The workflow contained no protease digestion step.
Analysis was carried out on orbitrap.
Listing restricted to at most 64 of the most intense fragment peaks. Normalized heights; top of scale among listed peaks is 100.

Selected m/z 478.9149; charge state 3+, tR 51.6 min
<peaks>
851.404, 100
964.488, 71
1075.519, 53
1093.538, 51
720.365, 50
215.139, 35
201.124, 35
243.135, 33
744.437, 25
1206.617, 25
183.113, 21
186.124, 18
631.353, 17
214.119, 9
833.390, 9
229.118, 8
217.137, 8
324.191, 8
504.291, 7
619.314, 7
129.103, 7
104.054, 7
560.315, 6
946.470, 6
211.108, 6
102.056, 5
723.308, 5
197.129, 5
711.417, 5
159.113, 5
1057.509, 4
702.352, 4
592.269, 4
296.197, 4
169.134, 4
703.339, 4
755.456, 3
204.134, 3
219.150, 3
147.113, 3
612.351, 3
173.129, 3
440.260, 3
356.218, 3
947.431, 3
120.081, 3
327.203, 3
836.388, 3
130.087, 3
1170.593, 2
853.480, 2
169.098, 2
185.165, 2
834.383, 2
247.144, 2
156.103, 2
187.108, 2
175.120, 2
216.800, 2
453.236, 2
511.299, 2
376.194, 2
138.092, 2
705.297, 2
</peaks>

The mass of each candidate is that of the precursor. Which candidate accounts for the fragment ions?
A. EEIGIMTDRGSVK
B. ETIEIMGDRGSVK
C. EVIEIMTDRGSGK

The answer is C. Matched b and y fragment ions: 1 for A, 1 for B and 10 for C.

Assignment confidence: 0.99
Peak labels:
* 851.404 = y8
* 964.488 = y9
* 1075.519 = y10-H2O
* 1093.538 = y10
* 720.365 = y7
* 215.139 = int. IE-CO
* 201.124 = a2
* 243.135 = int. IE
* 1206.617 = y11
* 186.124 = y2-H2O
* 833.390 = y8-H2O
* 229.118 = b2
* 324.191 = b3-H2O
* 504.291 = y5
* 619.314 = y6
* 129.103 = y1-H2O
* 104.054 = imm. M
* 946.470 = y9-H2O
* 211.108 = b2-H2O
* 102.056 = a1
* 702.352 = y7-H2O
* 703.339 = y7-NH3
* 204.134 = y2
* 147.113 = y1
* 356.218 = int. IEI
* 130.087 = y1-NH3
* 834.383 = y8-NH3
* 187.108 = y2-NH3
* 453.236 = b4-H2O
Looks chimeric with: FVVTAPPAR [z=2] - y1 175.120, b2 247.144, y4 440.260, y5 511.299, y6 612.351, y7 711.417